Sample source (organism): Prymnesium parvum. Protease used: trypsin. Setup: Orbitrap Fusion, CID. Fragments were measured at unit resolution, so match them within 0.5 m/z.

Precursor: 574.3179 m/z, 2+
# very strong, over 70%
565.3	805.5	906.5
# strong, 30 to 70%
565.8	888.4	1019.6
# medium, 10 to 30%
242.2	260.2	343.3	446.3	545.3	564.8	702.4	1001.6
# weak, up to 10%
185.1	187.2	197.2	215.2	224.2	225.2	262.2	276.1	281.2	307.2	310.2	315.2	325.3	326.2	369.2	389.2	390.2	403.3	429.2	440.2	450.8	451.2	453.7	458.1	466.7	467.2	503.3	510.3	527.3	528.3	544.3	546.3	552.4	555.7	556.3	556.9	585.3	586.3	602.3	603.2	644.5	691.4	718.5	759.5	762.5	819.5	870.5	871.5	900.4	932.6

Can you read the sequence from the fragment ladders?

With m/z 574.3179 and charge 2+, the precursor has a neutral mass of 1146.621 Da.

y ladder from the C-terminus, baseline water + proton = 19.018:
y2 260.2: +241.2 = a gap consistent with K/Q + L/I
y3 389.2: +129.0 = E
y4 446.3: +57.1 = G
y ion 805.5: +359.2 = residues left unassigned
y ion 906.5: +101.0 = T
y ion 1019.6: +113.1 = L/I
Going from the last y ion to the whole peptide (MH+): 128.0 = K/Q

The b ladder begins at 1.007 (a proton) and is read from the N-terminus:
b2 242.2: +241.2 = a gap consistent with K/Q + L/I
b3 343.3: +101.1 = T
b ion 702.4: +359.1 = residues left unassigned
b ion 759.5: +57.1 = G
b ion 888.4: +128.9 = E
b ion 1001.6: +113.2 = L/I
From: last b ion; to: whole peptide (MH+ - H2O); difference: 128.0 = K/Q

From these steps alone: (K/Q)LT[gap 359.1]GEL(K/Q). L = Leu or Ile.

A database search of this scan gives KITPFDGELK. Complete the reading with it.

359.1: PFD, 359.148 by calculation
The whole peptide comes to 1146.628 Da, against 1146.621 measured.

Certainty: 99%
Ion assignments:
224.2	b2-H2O
225.2	b2-NH3
242.2	b2
260.2	y2
281.2	y5 2+
315.2	a3
325.3	b3-H2O
326.2	b3-NH3
343.3	b3
389.2	y3
403.3	y7 2+
429.2	y4-NH3
446.3	y4
544.3	y5-NH3
565.3	precursor-H2O 2+
691.4	y6-NH3
702.4	b6
759.5	b7
805.5	y7
870.5	b8-H2O
888.4	b8
906.5	y8
1001.6	b9
1019.6	y9